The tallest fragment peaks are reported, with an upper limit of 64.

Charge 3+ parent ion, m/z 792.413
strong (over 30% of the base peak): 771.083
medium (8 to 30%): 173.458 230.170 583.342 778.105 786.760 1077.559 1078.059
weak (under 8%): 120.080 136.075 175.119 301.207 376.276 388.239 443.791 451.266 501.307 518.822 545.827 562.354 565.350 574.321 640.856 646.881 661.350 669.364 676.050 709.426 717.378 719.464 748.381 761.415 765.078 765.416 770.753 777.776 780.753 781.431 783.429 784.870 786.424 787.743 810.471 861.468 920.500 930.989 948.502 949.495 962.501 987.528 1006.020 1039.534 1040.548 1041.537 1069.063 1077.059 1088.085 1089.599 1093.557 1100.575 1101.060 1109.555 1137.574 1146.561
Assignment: (tmt)-ASWSSLSM(ox)DEK(tmt)VELYR
Probability correct: 90%
Molecular formula: C99[13C]8H169N23[15N]2O33S; Bonds covered: 12 of 15; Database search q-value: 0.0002; From protein: Cytochrome c oxidase subunit 4 isoform 1, mitochondrial (COX4I1, P13073); Taxon: Homo sapiens; Neutral mass: 2374.217 Da; Order taken from the database: K11-E13, L14-Y15
What each peak is: p-CH4SO+++ at 771.083, cleaved tag at 230.170, y7++ at 583.342, y1+ at 175.119, b5+ at 748.381, b9-CH4SO+ at 1146.561, b1+ at 301.207, b6+ at 861.468, imm(Y) at 136.075, y3+ at 451.266, b2+ at 388.239, b15++ at 1101.060, b3+ at 574.321, b4+ at 661.350, y8++ at 640.856, y6++ at 518.822, b7+ at 948.502, a7+ at 920.500

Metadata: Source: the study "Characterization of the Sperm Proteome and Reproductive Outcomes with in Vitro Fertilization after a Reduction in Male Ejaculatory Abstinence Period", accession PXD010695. The sample is from Homo sapiens. Sample conditions: material: sperm from semen; clinical group: normal. The sample was digested using trypsin. The mass spectrometer used was Orbitrap Fusion, with HCD as the fragmentation method.